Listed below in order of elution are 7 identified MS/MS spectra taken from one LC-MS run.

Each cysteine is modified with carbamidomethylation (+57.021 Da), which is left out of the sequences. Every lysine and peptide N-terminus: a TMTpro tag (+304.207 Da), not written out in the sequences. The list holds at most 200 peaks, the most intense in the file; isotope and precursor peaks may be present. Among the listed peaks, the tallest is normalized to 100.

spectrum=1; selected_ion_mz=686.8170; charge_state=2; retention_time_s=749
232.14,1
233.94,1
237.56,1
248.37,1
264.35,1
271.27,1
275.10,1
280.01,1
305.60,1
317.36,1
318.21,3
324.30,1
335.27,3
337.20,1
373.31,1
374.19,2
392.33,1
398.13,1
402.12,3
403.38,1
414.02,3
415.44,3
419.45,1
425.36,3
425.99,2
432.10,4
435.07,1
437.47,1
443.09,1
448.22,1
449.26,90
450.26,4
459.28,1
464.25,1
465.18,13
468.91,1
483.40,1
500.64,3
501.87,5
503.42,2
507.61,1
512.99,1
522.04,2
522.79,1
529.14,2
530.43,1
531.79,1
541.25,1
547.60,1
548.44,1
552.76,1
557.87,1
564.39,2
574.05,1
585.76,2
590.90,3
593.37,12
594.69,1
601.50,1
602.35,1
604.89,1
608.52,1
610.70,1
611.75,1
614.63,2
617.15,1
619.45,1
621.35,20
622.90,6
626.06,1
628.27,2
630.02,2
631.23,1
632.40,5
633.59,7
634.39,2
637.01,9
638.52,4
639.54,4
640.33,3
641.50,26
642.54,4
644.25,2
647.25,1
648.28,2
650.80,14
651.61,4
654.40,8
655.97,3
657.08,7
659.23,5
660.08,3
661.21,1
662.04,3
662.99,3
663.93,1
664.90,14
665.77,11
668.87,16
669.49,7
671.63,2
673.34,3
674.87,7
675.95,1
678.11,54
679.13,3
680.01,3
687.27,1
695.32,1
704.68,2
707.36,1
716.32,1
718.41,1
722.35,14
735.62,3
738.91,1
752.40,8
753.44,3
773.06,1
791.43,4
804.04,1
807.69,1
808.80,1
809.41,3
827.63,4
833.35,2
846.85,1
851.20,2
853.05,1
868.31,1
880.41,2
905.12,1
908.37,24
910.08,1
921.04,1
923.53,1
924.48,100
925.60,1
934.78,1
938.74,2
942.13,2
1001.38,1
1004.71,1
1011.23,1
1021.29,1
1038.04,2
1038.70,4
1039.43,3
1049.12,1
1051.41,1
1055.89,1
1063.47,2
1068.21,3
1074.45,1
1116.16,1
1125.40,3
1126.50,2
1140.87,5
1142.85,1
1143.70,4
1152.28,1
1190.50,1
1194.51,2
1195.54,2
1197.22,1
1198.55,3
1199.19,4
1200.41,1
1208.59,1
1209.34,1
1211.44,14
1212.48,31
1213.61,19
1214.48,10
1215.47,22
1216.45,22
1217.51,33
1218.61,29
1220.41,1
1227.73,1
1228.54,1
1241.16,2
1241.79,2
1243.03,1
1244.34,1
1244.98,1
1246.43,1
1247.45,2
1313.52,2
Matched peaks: {"318.21": "y2-NH3", "335.27": "y2", "432.10": "y3-NH3", "449.26": "y3", "450.26": "y3 M+1", "465.18": "b1", "593.37": "a3", "621.35": "b3", "678.11": "prec-H2O++", "722.35": "b4", "752.40": "y6", "753.44": "y6 M+1", "791.43": "b5-H2O", "809.41": "b5", "833.35": "y7-H2O", "908.37": "y8", "924.48": "b6", "925.60": "b6 M+1", "1198.55": "b8"}
Best candidate: CGVTSDNCR
Chance of being right: 99%
Other possibilities: none in contention

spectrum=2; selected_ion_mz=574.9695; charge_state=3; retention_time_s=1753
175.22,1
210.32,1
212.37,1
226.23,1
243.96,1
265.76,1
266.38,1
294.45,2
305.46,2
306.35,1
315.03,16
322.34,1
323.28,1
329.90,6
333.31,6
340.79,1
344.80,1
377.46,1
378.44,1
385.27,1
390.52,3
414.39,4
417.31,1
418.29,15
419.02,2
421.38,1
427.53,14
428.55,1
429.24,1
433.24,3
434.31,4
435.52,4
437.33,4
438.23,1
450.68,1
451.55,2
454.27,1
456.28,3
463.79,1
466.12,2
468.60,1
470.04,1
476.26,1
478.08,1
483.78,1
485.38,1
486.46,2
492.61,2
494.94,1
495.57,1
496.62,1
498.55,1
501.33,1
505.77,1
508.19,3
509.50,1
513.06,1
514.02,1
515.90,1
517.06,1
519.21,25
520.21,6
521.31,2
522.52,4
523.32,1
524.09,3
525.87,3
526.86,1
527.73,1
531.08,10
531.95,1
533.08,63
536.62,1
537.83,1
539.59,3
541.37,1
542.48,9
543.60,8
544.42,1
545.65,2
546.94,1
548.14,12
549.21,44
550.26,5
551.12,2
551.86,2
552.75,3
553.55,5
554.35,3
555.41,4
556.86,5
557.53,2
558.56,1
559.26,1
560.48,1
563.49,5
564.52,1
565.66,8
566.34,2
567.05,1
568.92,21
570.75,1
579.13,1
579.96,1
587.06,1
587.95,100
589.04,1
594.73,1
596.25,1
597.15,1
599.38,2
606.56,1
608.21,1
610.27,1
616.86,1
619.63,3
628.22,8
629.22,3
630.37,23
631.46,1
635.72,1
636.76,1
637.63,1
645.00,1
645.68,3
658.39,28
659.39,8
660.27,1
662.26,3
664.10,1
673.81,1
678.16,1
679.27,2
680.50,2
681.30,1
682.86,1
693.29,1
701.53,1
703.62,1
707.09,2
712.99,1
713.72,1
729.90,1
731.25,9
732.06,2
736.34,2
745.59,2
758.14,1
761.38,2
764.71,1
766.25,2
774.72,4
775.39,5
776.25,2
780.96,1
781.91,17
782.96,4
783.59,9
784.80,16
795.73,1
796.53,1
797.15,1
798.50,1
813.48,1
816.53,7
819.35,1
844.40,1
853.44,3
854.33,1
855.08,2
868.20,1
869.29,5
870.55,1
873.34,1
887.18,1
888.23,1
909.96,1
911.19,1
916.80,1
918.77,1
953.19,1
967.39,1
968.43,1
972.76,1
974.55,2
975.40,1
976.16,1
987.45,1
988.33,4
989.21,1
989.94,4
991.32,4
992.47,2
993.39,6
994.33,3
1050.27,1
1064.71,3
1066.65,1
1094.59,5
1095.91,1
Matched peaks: {"315.03": "y6++", "418.29": "y8-H2O++", "427.53": "y8++", "433.24": "b1", "531.08": "y5", "531.95": "y5 M+1", "533.08": "y11++", "548.14": "b9++", "628.22": "y6", "629.22": "y6 M+1", "630.37": "a4", "658.39": "b4", "659.39": "b4 M+1", "853.44": "y8", "854.33": "y8 M+1", "869.29": "b7", "1094.59": "b9"}
Best candidate: QPGAPGGPQPPGSDR picked at isotope +1
Chance of being right: 98%
Other possibilities: none in contention

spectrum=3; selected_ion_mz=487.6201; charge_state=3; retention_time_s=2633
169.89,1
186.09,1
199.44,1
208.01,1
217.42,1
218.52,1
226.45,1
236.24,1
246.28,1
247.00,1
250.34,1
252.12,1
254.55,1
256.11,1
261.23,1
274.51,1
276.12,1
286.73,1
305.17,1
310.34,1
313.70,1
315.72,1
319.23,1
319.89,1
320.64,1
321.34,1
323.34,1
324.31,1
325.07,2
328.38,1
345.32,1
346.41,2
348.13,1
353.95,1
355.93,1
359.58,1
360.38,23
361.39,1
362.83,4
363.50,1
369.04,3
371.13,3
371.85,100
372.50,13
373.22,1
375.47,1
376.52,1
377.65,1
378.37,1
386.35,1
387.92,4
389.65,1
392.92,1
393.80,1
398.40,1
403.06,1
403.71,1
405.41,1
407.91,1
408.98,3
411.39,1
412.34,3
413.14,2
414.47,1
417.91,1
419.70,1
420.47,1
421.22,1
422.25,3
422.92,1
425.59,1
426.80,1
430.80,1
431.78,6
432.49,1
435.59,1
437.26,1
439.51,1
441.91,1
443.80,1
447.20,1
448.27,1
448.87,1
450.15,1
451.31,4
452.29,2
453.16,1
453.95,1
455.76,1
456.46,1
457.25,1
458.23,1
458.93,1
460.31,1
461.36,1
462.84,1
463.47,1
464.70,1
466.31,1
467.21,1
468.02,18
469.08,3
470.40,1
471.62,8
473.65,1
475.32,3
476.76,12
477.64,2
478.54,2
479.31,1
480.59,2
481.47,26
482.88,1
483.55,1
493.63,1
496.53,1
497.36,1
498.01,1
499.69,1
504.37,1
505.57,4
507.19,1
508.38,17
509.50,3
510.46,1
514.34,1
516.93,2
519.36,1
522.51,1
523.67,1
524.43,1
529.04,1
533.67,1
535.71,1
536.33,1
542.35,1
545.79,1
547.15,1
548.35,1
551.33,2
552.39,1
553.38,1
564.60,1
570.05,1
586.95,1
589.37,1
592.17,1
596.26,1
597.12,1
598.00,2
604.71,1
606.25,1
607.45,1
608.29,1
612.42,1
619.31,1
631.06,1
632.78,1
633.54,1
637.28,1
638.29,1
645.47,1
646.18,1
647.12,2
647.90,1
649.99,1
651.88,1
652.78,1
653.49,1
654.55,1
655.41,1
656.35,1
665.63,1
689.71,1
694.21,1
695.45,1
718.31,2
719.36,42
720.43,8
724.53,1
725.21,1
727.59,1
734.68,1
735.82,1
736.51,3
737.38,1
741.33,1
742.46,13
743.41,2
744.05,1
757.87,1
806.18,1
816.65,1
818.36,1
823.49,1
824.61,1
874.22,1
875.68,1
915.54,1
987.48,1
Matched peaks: {"362.83": "y4++", "369.04": "b4++", "412.34": "b5++", "451.31": "y1", "452.29": "y1 M+1", "468.02": "b6-H2O++", "476.76": "b6++", "481.47": "prec-H2O+++", "508.38": "y2", "509.50": "y2 M+1", "736.51": "b4", "737.38": "b4 M+1"}
Best candidate: FVGQSEGK picked at isotope +1
Chance of being right: 99%
Other possibilities: none in contention

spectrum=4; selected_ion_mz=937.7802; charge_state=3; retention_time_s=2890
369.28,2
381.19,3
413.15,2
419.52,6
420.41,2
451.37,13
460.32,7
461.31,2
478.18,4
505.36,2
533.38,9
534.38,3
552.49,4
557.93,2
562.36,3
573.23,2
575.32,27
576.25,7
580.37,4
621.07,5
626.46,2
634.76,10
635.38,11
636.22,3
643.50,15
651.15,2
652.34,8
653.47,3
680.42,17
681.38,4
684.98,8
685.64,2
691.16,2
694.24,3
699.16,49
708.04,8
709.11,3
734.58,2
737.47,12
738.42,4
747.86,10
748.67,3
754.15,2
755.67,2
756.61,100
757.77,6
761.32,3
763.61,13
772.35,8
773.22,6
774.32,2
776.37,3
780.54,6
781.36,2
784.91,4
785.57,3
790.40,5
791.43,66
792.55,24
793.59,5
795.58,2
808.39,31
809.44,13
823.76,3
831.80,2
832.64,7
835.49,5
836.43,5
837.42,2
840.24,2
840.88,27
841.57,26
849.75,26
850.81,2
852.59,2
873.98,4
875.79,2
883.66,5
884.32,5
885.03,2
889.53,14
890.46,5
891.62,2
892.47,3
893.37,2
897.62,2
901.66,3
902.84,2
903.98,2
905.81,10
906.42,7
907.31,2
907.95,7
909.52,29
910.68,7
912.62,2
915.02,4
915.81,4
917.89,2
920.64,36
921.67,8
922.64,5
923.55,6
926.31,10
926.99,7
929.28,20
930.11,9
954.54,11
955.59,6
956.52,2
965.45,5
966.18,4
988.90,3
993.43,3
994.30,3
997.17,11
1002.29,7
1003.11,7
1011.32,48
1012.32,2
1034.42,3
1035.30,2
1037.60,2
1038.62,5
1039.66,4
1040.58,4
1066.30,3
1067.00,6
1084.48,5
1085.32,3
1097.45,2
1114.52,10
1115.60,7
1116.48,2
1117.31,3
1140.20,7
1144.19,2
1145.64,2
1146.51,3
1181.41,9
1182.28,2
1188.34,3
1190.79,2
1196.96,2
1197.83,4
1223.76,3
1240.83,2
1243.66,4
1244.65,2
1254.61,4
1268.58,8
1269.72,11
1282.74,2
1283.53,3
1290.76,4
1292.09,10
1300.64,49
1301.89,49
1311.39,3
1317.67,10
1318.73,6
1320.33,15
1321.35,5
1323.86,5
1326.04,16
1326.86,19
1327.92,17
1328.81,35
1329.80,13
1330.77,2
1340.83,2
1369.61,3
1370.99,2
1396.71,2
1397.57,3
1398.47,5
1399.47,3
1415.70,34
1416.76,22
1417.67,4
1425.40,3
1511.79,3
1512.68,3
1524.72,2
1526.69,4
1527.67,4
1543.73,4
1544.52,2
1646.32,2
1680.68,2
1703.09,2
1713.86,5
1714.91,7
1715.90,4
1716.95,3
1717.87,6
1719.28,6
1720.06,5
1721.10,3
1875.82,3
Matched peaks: {"451.37": "y1", "505.36": "a2", "533.38": "b2", "534.38": "b2 M+1", "562.36": "y2-H2O", "580.37": "y2", "634.76": "b9++", "652.34": "a3", "680.42": "b3", "681.38": "b3 M+1", "699.16": "b10++", "737.47": "b4", "738.42": "b4 M+1", "747.86": "b11-NH3++ or b11-H2O++", "756.61": "b11++", "763.61": "y10-H2O++", "772.35": "y10++", "784.91": "b12++", "790.40": "b5-H2O", "791.43": "y4", "792.55": "y4 M+1", "808.39": "b5", "809.44": "b5 M+1", "849.75": "b13++", "889.53": "y12++", "909.52": "a6", "920.64": "b14-H2O++", "954.54": "y5", "955.59": "y5 M+1", "1011.32": "b15++", "1114.52": "y6 or b8-NH3", "1181.41": "b18++", "1243.66": "y7", "1244.65": "y7 M+1", "1268.58": "b9", "1300.64": "y8", "1396.71": "b10", "1415.70": "y9", "1416.76": "y9 M+1", "1511.79": "b11", "1512.68": "b11 M+1", "1543.73": "y10"}
Best candidate: NNFGAEPPHQN(+0.98)GECYPNEK
Chance of being right: 99%
Other possibilities: none in contention

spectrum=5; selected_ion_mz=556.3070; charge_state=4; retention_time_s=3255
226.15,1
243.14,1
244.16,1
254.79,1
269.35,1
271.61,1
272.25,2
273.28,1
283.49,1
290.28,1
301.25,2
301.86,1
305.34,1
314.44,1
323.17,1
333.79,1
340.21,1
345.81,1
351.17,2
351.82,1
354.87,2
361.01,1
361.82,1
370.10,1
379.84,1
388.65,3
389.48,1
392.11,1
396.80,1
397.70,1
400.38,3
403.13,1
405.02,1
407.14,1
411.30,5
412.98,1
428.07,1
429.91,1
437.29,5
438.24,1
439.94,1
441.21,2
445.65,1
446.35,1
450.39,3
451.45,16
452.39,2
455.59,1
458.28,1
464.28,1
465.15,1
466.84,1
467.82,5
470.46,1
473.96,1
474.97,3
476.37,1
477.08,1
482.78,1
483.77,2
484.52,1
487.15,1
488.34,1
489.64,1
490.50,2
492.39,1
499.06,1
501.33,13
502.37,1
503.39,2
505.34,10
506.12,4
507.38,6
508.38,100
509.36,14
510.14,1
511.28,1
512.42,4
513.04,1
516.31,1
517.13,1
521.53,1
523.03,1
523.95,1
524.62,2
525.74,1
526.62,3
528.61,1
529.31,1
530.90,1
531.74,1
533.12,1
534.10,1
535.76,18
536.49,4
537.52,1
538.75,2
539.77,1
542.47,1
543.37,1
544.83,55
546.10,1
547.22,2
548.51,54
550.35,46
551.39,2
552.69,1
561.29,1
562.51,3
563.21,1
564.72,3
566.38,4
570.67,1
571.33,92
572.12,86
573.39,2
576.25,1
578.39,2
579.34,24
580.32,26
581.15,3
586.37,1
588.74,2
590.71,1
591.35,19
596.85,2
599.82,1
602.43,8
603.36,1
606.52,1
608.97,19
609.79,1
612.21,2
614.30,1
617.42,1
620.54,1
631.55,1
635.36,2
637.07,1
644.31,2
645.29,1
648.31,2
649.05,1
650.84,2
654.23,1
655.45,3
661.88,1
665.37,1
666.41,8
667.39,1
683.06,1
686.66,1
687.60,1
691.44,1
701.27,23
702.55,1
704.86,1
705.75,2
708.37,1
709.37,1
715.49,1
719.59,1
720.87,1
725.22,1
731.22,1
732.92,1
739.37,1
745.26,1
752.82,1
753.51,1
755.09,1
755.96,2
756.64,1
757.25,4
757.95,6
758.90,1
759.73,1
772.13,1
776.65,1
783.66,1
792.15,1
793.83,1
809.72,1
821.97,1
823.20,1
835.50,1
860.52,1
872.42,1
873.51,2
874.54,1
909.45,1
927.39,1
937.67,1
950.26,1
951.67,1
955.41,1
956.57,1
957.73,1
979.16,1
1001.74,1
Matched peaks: {"354.87": "y4++", "411.30": "y5++", "451.45": "y1", "452.39": "y1 M+1", "505.34": "b11+++", "508.38": "y2", "509.36": "y2 M+1", "512.42": "b7++", "548.51": "b12+++", "579.34": "y3", "602.43": "b2", "603.36": "b2 M+1", "701.27": "b10++"}
Best candidate: HCHAAAATYILEAGK picked at isotope +1
Chance of being right: 99%
Other possibilities: none in contention

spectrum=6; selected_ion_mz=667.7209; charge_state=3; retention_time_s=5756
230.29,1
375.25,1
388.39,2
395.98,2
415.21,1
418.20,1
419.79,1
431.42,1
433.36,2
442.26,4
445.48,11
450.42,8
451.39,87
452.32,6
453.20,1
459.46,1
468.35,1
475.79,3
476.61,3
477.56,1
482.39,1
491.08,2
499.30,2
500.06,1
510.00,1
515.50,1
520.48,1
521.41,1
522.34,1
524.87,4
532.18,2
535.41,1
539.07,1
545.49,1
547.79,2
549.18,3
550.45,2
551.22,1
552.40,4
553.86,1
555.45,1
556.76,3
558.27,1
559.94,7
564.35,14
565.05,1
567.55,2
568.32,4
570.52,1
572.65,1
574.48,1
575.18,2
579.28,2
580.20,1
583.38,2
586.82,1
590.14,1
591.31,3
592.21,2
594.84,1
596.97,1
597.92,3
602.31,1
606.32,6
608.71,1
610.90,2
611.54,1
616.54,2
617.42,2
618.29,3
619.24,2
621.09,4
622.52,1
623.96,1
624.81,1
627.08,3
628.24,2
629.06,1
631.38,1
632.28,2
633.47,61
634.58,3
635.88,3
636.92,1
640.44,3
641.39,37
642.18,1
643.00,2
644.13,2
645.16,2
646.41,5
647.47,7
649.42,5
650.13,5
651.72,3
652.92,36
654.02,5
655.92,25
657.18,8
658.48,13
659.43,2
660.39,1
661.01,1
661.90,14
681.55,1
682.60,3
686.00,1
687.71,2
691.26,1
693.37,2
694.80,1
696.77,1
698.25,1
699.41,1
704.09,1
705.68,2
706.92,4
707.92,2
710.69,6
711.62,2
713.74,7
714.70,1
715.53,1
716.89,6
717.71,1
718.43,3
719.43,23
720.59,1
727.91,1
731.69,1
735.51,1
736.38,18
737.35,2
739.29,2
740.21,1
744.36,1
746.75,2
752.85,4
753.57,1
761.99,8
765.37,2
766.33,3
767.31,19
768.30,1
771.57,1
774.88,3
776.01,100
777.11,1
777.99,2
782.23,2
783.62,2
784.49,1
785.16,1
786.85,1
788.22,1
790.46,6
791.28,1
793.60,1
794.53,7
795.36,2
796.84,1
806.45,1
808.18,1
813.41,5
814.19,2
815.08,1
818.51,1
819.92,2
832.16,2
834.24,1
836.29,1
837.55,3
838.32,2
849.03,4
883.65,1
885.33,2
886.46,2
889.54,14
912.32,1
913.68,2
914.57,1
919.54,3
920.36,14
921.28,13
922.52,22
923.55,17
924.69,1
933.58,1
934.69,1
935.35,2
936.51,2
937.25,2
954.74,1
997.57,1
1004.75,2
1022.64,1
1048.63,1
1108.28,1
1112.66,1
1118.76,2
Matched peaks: {"445.48": "b6++", "451.39": "y1", "452.32": "y1 M+1", "556.76": "y7++", "564.35": "y2", "633.47": "b9++", "661.90": "prec-H2O+++", "718.43": "y4-H2O", "719.43": "b4 or b11++", "736.38": "y4", "737.35": "y4 M+1", "776.01": "b12++", "790.46": "b5", "791.28": "b5 M+1", "889.54": "b6"}
Best candidate: STILAVDNFN(+0.98)GIK
Chance of being right: 98%
Other possibilities: none in contention

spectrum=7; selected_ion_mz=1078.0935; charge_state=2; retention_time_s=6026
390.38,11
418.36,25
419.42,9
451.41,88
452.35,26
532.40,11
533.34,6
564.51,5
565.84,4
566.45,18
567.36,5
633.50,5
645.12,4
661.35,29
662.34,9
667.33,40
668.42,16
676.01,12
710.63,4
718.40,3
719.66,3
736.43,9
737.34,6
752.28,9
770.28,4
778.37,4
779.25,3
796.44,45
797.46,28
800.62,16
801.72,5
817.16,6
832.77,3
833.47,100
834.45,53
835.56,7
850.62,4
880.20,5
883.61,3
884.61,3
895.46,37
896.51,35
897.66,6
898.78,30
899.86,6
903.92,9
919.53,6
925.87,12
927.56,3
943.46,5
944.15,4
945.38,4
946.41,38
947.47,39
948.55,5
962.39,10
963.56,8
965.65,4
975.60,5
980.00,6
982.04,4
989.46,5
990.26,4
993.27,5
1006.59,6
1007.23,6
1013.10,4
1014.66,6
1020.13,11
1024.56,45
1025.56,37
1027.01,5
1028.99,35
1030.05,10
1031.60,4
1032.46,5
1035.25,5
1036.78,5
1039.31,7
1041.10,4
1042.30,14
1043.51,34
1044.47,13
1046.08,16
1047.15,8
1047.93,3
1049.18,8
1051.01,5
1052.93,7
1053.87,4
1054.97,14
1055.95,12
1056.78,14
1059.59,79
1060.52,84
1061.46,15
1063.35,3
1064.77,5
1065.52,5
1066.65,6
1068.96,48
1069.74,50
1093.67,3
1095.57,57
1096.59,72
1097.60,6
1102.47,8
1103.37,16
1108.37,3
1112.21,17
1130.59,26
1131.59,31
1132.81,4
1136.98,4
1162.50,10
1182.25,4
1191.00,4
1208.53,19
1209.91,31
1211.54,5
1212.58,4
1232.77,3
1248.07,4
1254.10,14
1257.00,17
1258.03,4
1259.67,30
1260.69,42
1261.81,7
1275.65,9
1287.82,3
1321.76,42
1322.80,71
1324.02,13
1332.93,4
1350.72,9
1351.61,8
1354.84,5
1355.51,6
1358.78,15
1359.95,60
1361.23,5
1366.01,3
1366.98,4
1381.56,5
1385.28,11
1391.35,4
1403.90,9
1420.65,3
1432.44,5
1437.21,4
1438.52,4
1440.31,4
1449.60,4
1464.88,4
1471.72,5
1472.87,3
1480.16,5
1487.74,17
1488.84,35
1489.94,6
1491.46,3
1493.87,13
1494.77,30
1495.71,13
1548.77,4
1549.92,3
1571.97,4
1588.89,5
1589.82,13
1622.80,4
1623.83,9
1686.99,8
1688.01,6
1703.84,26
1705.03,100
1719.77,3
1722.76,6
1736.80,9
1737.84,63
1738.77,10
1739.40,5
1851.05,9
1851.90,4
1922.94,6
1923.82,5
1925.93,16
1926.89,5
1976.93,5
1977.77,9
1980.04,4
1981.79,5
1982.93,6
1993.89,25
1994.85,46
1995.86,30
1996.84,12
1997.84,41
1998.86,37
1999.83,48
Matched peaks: {"390.38": "a1", "418.36": "b1", "419.42": "b1 M+1", "451.41": "y1", "452.35": "y1 M+1", "532.40": "b2", "566.45": "y2", "567.36": "y2 M+1", "661.35": "b3", "662.34": "b3 M+1", "667.33": "y3", "668.42": "y3 M+1", "718.40": "b4", "796.44": "y4", "797.46": "y4 M+1", "833.47": "b5", "834.45": "b5 M+1", "895.46": "y5", "946.41": "b6", "1006.59": "y6-H2O", "1024.56": "y6", "1025.56": "y6 M+1", "1031.60": "a7", "1059.59": "b7", "1068.96": "prec-H2O++", "1095.57": "y7", "1130.59": "b8", "1208.53": "y8", "1259.67": "b9", "1321.76": "y9", "1358.78": "b10", "1487.74": "b11", "1493.87": "y11", "1588.89": "b12", "1622.80": "y12", "1703.84": "b13", "1736.80": "y13"}
Best candidate: INEGDLIAEVETDK picked at isotope +1
Chance of being right: 99%
Other possibilities: none in contention

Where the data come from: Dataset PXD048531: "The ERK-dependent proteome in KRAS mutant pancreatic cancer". In terms of species, the sample is from Homo sapiens. Recorded for this sample: material: cultured cells; health: pancreatic ductal adenocarcinoma (KRAS mutant); extract: total peptides (global proteome); multiplexed conditions: SCH772984 1 uM vs vehicle (DMSO), 1 h and 24 h; fraction: 8. Proteins were cut into peptides with trypsin. How were the spectra acquired? On Orbitrap Fusion Lumos, using CID. Low-resolution MS/MS; allow 0.5 m/z on fragment masses.